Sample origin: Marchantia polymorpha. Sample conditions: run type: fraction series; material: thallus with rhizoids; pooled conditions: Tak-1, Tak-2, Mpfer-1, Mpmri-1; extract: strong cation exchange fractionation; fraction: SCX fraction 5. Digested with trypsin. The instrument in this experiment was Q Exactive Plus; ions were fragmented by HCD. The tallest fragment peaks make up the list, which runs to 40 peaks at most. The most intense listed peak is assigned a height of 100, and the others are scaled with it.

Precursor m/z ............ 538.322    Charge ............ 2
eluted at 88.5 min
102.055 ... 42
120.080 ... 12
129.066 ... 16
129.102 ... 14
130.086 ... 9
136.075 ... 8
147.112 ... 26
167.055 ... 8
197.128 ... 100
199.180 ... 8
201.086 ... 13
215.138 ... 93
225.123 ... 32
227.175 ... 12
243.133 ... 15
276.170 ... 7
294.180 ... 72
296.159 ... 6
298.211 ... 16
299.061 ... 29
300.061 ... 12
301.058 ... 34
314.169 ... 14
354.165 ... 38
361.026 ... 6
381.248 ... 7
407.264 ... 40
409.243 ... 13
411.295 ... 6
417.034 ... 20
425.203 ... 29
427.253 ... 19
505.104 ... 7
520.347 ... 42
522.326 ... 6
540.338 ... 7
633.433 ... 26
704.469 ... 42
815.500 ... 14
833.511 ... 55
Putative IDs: {"EIEALLIFK": "almost certain, 99%"}
Mods: none
Formula: C52H86N10O14
Calculated monoisotopic mass: 1074.6325 Da
Explained intensity: 72%
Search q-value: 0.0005
Protein: ATP synthase epsilon chain, chloroplastic (atpE, A0A2Z6DT52)
Protein positions: 112-120
Protein's organism: Marchantia polymorpha
Neutral mass: 1074.629 Da
Order not fixed by the main ion series: E1-I2
Matched peaks: y1+ +K (147.112) | y2+ +F (294.180) | y3+ +I (407.264) | y4+ +L (520.347) | y5+ +L (633.433) | y6+ +A (704.469) | y7+ +E (833.511) | b2+ +EI (243.133) | y1-H2O+ (129.102) | y1-NH3+ (130.086) | y2-H2O+ (276.170) | y7-H2O+ (815.500) | b2-H2O+ (225.123) | b3-H2O+ (354.165) | b4-H2O+ (425.203) | a1+ (102.055) | a2+ (215.138) | int LL-CO (199.180) | int EA (201.086) | int LL (227.175) | int IEA-H2O (296.159) | int ALL (298.211) | int IEA (314.169) | int ALLI (411.295) | int IEAL (427.253) | immonium F (120.080)